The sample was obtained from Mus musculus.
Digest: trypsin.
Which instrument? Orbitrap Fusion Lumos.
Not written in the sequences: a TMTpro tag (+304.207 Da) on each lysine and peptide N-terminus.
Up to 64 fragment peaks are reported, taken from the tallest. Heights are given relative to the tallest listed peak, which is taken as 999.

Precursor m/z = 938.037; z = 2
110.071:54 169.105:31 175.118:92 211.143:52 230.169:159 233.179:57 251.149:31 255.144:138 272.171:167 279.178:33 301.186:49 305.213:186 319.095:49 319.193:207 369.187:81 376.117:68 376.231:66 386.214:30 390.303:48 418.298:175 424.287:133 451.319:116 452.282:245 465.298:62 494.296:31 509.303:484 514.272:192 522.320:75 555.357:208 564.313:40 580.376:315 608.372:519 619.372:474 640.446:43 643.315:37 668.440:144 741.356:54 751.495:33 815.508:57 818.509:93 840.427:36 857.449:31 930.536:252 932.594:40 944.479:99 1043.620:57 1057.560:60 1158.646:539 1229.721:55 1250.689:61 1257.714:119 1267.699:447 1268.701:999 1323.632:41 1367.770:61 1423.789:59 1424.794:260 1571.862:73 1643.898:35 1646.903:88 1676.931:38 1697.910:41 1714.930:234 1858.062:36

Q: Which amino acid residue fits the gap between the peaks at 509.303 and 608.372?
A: The residue mass of valine (V) is 99.068, which matches the gap of 99.069.

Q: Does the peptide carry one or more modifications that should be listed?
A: Negative.

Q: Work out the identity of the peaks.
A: 175.118 -> y1 +R, 272.171 -> y2 +P, 386.214 -> y3 +N, 514.272 -> y4 +Q, 643.315 -> y5 +E, 857.449 -> y7 +TL, 944.479 -> y8 +S, 1057.560 -> y9 +L, 1267.699 -> y11 +PL, 1423.789 -> y13 +GV, 452.282 -> b1 +F, 509.303 -> b2 +G, 608.372 -> b3 +V, 818.509 -> b5 +PL, 255.144 -> y2-NH3, 369.187 -> y3-NH3, 840.427 -> y7-NH3, 424.287 -> a1, 580.376 -> a3, 305.213 -> cleaved tag

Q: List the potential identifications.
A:
  FGVPLLSTLEQNPR 99%

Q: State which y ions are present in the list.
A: y1, y2, y3, y4, y5, y7, y8, y9, y11 and y13.

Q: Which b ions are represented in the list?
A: b1, b2, b3 and b5.

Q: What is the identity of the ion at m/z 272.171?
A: m/z 272.171 corresponds to y2, i.e. the last 2 residues (PR), charge 1+.